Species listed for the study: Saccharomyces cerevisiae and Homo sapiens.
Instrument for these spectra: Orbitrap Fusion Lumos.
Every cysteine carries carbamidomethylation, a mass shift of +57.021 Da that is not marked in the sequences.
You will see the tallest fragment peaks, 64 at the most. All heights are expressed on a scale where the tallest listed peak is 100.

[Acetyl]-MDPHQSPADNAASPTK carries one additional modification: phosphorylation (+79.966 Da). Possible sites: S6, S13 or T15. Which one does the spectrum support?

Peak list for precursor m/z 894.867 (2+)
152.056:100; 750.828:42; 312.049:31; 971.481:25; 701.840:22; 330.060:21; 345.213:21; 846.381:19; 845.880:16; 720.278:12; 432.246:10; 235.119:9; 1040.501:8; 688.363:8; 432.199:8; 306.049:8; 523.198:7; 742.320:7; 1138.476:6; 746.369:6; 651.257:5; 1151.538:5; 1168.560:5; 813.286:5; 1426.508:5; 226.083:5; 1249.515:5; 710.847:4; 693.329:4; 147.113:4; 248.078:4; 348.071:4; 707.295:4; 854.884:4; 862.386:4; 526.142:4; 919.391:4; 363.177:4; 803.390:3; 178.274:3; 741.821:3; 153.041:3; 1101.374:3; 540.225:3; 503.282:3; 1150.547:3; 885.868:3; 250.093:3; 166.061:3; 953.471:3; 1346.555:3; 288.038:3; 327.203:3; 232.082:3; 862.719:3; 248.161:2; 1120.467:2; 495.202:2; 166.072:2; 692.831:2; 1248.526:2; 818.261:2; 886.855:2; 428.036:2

S6, not S13, is consistent with y(4) at 432.246, y(7) at 688.363 and y(10) at 971.481. S6 fits y(3) at 345.213, y(4) at 432.246 and y(10) at 971.481; the alternative, T15, fails to. Modified at S6: [Acetyl]-MDPHQS[Phospho]PADNAASPTK.

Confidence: almost certain
What each peak is:
147.113,y(1)
235.119,internal PH
248.161,y(2)
327.203,y(3)-H2O
345.213,y(3)
363.177,internal PHQ
432.246,y(4)
495.202,a(4)
503.282,y(5)
523.198,b(4)
651.257,b(5)
688.363,y(7)
701.840,y(14)-H3PO4(2+)
720.278,b(6)-H3PO4
741.821,y(14)-H2O(2+)
742.320,y(14)-NH3(2+)
750.828,y(14)(2+)
803.390,y(8)
818.261,b(6)
845.880,precursor-H3PO4(2+)
846.381,precursor-H3PO4(2+) isotope
885.868,precursor-H2O(2+)
953.471,y(10)-H2O
971.481,y(10)
1040.501,y(11)-H3PO4
1101.374,b(9)
1120.467,y(11)-H2O
1138.476,y(11)
1168.560,y(12)-H3PO4
1248.526,y(12)-H2O
1249.515,y(12)-NH3
1346.555,b(13)-H3PO4
1426.508,b(13)-H2O